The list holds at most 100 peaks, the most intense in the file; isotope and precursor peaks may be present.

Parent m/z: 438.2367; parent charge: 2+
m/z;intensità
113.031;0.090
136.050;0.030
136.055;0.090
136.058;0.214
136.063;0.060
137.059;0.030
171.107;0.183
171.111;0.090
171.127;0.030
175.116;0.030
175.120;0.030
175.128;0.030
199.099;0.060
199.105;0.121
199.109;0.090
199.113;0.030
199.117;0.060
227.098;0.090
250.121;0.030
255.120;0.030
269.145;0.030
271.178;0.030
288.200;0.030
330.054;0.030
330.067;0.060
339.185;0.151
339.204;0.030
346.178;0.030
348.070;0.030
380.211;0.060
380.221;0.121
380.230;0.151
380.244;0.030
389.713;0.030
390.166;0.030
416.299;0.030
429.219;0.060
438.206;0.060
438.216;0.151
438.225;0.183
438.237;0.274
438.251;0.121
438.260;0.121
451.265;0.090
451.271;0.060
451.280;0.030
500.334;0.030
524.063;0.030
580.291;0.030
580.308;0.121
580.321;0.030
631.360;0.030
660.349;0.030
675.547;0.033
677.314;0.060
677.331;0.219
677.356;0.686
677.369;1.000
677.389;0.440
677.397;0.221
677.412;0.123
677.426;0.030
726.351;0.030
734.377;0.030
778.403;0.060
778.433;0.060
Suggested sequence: PTPEYLR
Certainty: 0.99
Modified residues: none
Elemental formula: C40H62N10O12
Precursor mass error: +4.5 ppm
Matched intensity: 25%
Bond coverage: 6 of 6
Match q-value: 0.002
Organism: Chlamydomonas reinhardtii
Precursor neutral mass: 874.459 Da
Cleavage: one end was not made by the enzyme
Order not fixed by the main ion series: none
Labelled peaks:
y5 677.36
p++ 438.24
y5++ 339.19
y4 580.31
a2 171.11
b2 199.11
y3 451.27
y6 778.40
y1 175.12
y2-NH3 271.18
y2 288.20
y6++ 389.71
int. PEY 390.17

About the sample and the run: The sample analysed here came from Chlamydomonas reinhardtii. Digestion protease: trypsin. The experiment used TripleTOF 5600 as its mass spectrometer.